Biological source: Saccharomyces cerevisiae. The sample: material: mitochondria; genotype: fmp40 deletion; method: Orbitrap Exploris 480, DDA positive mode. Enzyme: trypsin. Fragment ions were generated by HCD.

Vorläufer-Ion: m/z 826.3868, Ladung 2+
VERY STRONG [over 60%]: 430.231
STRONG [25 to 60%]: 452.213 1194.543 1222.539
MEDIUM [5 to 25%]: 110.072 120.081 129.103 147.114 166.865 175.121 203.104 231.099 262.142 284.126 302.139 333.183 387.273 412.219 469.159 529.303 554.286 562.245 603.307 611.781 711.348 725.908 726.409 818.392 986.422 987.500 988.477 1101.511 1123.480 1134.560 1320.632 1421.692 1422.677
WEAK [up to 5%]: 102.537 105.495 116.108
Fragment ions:
m/z 147.114: y1+
m/z 262.142: y2+
m/z 333.183: y3+
m/z 430.231: y4+
m/z 529.303: y5+
m/z 987.500: y9+
m/z 1134.560: y10+
m/z 603.307: y11++
m/z 1320.632: y12+
m/z 1421.692: y13+
m/z 711.348: y13++
m/z 231.099: b2+
m/z 986.422: b9+
m/z 1123.480: b10+
m/z 562.245: b10++
m/z 1222.539: b11+
m/z 611.781: b11++
m/z 129.103: y1-H2O+
m/z 412.219: y4-H2O+
m/z 203.104: a2+
m/z 284.126: int PAD
m/z 110.072: imm. H
m/z 120.081: imm. F
Sequences that fit:
1. TETDAFGEIHVPADK, carrying a sodium ion in place of a proton (+21.982 Da) at an undetermined site (prob. 90%)
Neutral mass: 1650.759 Da